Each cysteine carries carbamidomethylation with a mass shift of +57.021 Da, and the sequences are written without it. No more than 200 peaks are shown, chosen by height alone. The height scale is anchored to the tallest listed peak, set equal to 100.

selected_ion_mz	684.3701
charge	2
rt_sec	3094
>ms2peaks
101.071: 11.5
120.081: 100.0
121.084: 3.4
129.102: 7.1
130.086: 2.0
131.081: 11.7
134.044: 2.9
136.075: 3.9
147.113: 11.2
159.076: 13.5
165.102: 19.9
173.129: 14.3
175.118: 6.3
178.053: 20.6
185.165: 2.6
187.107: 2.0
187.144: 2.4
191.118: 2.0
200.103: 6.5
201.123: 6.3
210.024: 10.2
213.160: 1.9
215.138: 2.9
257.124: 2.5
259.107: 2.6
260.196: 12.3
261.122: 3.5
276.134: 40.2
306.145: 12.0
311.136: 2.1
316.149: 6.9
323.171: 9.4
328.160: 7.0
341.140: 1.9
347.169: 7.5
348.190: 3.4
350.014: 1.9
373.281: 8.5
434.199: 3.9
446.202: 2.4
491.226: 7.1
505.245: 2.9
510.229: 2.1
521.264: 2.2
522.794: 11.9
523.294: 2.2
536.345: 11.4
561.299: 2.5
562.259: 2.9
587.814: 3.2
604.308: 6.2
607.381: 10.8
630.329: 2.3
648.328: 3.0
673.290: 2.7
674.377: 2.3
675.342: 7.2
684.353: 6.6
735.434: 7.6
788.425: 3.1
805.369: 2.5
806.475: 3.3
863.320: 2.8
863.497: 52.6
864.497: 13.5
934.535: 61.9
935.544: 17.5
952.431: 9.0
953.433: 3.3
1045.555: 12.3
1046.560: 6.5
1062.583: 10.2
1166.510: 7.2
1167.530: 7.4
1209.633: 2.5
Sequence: SAFQAGAQAYLLK
ID confidence: high, 99%
Source protein: Two-component system response regulator (RAM_13425, A0A9R0U845)
Protein positions: 68-80
Precursor neutral mass: 1366.726 Da
Order taken from the database: S1-A2
Marked peaks: 101.07 (Imm-Q), 120.08 (Imm-F), 121.08 (Imm-F isotope), 129.10 (y1-H2O), 130.09 (y1-NH3), 131.08 (a2), 136.08 (Imm-Y), 147.11 (y1), 159.08 (b2), 200.10 (int. QA), 257.12 (int. QAG), 260.20 (y2), 276.13 (int. FQ), 306.15 (b3), 328.16 (int. QAGA), 347.17 (int. AFQ), 348.19 (int. AYL), 373.28 (y3), 434.20 (b4), 505.25 (b5), 536.35 (y4), 562.26 (b6), 607.38 (y5), 735.43 (y6), 806.48 (y7), 863.50 (y8), 864.50 (y8 isotope), 934.54 (y9), 935.54 (y9 isotope), 1045.56 (y10-NH3), 1046.56 (y10-NH3 isotope), 1062.58 (y10)

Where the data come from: The biological material was derived from Amycolatopsis mediterranei S699. Sample details: material: cells. Digestion: trypsin. The experiment used Q Exactive as its mass spectrometer.